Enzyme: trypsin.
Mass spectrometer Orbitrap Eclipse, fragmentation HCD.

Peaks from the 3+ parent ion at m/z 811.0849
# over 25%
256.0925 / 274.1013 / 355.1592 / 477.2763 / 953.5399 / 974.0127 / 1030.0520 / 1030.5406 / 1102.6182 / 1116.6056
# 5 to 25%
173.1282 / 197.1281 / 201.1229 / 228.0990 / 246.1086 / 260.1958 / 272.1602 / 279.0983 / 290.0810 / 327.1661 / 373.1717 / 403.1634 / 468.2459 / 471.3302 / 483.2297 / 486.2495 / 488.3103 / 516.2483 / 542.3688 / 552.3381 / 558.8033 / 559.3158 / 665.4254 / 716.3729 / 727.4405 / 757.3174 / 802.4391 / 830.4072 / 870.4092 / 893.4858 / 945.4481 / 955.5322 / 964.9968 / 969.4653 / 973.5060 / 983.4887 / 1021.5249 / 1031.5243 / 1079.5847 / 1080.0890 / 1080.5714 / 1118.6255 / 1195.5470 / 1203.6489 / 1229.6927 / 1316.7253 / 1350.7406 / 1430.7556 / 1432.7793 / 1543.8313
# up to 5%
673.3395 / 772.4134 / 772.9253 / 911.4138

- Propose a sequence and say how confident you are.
  DGTVLC(+57.02)ELINSLYPEGQAPVKK
Confidence: secure
Alternative assignments: nothing close

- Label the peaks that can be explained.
  953.5399: y9, 256.0925: b3-H2O, 1030.0520: y18 2+, 974.0127: y17 2+ 13C, 274.1013: b3, 1116.6056: y10, 477.2763: y9 2+, 355.1592: b4-H2O, 403.1634: int LC(+57.02)E, 1430.7556: y13, 973.5060: y17 2+, 471.3302: y4, 1080.0890: y19 2+ 13C, 1316.7253: y12, 516.2483: int LC(+57.02)EL, 373.1717: b4, 727.4405: y7, 201.1229: int TV, 870.4092: b8-H2O, 893.4858: y16 2+, 468.2459: b5-H2O, 486.2495: b5, 1543.8313: y14, 983.4887: b9-H2O, 173.1282: int TV-CO, 246.1086: a3, 542.3688: y5, 290.0810: int C(+57.02)E, 1079.5847: y19 2+, 1229.6927: y11, 558.8033: y10 2+, 1021.5249: y18-NH3 2+, 757.3174: b7-H2O, 964.9968: y17-NH3 2+, 197.1281: int PV, 772.4134: y14 2+